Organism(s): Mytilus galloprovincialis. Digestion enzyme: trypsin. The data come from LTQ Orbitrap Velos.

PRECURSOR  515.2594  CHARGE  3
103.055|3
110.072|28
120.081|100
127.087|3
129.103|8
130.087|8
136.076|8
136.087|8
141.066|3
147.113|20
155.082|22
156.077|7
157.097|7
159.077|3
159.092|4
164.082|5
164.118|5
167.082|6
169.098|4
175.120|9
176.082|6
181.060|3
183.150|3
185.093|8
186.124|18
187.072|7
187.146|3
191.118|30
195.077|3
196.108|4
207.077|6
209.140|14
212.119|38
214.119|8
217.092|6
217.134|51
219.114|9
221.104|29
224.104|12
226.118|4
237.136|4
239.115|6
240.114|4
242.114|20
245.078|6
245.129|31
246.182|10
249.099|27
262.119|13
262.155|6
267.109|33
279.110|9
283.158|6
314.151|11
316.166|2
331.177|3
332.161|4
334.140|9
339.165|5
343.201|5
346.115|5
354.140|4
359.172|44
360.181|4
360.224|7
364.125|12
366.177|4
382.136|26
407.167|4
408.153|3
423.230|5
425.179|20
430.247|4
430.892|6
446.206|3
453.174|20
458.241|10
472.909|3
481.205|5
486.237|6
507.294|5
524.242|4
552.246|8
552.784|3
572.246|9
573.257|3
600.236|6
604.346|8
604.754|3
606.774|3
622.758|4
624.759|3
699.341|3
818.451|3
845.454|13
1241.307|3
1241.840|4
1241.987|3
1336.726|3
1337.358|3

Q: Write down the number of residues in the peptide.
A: 14 residues.

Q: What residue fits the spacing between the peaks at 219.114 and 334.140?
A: It works out to 115.026, which fits aspartate (D) (residue mass 115.027).

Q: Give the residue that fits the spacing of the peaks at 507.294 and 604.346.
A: The separation is 97.052, consistent with proline (P) at residue mass 97.053.

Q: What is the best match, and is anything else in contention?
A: FADEHVPGSPFNVK
Probability correct: 0.99
Other contenders: none

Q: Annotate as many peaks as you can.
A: 110.072 -> imm H | 120.081 -> imm F | 129.103 -> y1-H2O | 130.087 -> y1-NH3 | 147.113 -> y1 | 191.118 -> a2 | 219.114 -> b2 | 224.104 -> int(PGS-H2O) | 242.114 -> int(PGS) | 246.182 -> y2 | 314.151 -> int(SPF-H2O) | 332.161 -> int(SPF) | 334.140 -> b3 | 339.165 -> int(PGSP) | 343.201 -> y3-NH3 | 359.172 -> int(PFN) | 360.224 -> y3 | 364.125 -> int(DEH-H2O) | 366.177 -> int(EHV) | 382.136 -> int(DEH) | 423.230 -> y8^2 | 446.206 -> int(SPFN) | 453.174 -> int(ADEH) | 458.241 -> int(PFNV) | 481.205 -> int(DEHV) | 486.237 -> int(PGSPF) | 507.294 -> y4 | 572.246 -> a5 | 600.236 -> b5 | 604.346 -> y5 | 845.454 -> y8

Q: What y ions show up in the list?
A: y1, y2, y3, y4, y5 and y8.

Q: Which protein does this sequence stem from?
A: Calponin-homology (CH) domain-containing protein (MGAL_10B092334B, A0A8B6CEG0), residues 2231 to 2244.

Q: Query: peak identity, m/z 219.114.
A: For m/z 219.114, the assignment is b2: the first 2 residues (FA), charge 1+.

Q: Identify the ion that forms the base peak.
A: The ion imm F gives the peak at m/z 120.081; it corresponds to the immonium ion of phenylalanine.